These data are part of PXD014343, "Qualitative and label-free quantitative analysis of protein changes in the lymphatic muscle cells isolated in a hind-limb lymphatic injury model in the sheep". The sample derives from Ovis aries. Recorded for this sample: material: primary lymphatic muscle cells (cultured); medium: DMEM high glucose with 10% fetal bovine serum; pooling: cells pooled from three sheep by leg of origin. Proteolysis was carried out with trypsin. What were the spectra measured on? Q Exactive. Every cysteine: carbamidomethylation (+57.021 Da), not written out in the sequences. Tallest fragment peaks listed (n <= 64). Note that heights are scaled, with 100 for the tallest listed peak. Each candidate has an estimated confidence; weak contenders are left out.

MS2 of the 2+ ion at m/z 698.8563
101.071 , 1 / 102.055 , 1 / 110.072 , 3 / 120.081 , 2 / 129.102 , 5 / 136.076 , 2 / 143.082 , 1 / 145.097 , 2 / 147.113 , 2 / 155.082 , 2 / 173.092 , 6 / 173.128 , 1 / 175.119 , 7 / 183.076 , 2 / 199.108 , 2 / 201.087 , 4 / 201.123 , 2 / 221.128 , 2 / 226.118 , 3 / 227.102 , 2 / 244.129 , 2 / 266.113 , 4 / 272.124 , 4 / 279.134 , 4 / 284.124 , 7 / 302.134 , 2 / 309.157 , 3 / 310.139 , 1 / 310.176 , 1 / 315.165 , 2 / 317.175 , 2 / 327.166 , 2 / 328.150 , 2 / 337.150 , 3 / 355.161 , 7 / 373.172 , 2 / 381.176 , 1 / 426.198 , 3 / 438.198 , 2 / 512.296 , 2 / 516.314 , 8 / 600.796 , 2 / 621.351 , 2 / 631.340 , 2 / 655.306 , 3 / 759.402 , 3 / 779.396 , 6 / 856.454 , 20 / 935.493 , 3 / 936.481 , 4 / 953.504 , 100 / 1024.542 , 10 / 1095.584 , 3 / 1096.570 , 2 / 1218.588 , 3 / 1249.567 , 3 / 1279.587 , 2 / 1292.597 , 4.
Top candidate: EATAAPPQDLLDR [99%]
Mass error: -1.0 ppm
Backbone bonds with an ion: 9 of 12
Residues the ladder does not order: E1-A2, L10-D12
Peak annotations:
175.12 y1
516.31 y4
631.34 y5
759.40 y6
856.45 y7
953.50 y8
1024.54 y9
1095.58 y10
201.09 b2
302.13 b3
373.17 b4
935.49 y8-18
936.48 y8-17
183.08 b2-18
284.12 b3-18
355.16 b4-18
426.20 b5-18
102.06 a1
173.09 a2
143.08 int(AA)
226.12 int(PQ)
244.13 int(ATA)
315.17 int(ATAA)
438.20 int(PPQD)
101.07 immonium Q